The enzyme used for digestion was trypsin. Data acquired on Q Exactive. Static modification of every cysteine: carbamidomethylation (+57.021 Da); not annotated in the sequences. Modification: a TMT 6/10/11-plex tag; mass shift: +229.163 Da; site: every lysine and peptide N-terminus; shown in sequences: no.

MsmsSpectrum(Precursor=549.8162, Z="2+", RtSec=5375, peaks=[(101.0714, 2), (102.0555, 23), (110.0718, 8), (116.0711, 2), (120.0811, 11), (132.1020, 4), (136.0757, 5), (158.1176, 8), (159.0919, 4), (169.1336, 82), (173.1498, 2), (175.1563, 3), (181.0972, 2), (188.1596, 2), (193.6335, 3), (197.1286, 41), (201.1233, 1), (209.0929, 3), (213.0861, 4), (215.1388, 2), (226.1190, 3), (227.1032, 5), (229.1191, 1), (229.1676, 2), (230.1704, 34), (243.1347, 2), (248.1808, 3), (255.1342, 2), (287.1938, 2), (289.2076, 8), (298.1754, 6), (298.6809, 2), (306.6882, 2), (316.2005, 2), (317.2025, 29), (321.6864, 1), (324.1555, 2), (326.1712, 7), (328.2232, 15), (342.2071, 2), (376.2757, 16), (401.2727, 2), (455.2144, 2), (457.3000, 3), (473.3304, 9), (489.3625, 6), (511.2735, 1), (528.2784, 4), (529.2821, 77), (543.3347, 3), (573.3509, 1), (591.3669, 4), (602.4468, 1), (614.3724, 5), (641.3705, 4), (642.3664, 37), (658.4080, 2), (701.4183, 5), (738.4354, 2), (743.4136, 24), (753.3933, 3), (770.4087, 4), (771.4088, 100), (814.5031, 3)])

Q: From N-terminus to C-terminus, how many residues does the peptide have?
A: Residues: 8.

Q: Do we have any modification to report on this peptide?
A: Modifications to report: none.

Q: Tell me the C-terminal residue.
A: Leucine or isoleucine, written L/I.

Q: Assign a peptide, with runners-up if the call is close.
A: SPDLEPVL, 0.90

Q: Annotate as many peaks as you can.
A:
m/z 102.0555: Imm-E
m/z 132.1020: y(1)
m/z 169.1336: PV-CO internal
m/z 197.1286: PV internal
m/z 201.1233: DL-CO internal
m/z 209.0929: EP-H2O internal
m/z 213.0861: PD internal
m/z 215.1388: LE-CO internal
m/z 227.1032: EP internal
m/z 229.1191: DL internal
m/z 230.1704: cleaved tag
m/z 243.1347: LE internal
m/z 289.2076: a(1)
m/z 317.2025: b(1)
m/z 326.1712: PDL internal
m/z 328.2232: y(3)
m/z 455.2144: PDLE internal
m/z 511.2735: b(3)-H2O
m/z 529.2821: b(3)
m/z 614.3724: a(4)
m/z 642.3664: b(4)
m/z 743.4136: a(5)
m/z 753.3933: b(5)-H2O
m/z 771.4088: b(5)

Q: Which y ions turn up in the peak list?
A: y1 and y3.

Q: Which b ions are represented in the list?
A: b1, b3, b4 and b5.

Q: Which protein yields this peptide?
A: Kininogen-2 (KNG2, P01045), residues 152 to 159 (shared; other genes: 1).